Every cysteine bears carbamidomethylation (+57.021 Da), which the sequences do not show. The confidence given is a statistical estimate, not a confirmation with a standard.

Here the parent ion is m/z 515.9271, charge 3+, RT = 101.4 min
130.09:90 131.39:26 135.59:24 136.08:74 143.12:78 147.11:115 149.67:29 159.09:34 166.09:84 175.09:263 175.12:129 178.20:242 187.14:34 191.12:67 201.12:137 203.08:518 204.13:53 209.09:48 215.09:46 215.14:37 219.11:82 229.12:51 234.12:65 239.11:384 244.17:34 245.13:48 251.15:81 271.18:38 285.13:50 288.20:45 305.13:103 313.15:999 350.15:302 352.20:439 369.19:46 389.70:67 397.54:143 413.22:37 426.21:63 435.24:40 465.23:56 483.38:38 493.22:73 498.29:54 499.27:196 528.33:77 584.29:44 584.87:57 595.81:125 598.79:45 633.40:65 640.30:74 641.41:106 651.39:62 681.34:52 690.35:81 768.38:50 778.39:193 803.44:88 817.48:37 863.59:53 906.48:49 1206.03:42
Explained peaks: no assignments
Top candidate: unassigned

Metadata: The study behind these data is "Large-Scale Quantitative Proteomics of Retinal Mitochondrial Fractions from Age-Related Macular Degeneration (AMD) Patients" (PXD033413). Biological source: Homo sapiens. Conditions of this sample: material: retinal pigment epithelium, organelle-enriched fraction; clinical group: early AMD (Minnesota Grading System stage 2). Proteolysis was carried out with trypsin. Analysis was carried out on Orbitrap Fusion Lumos.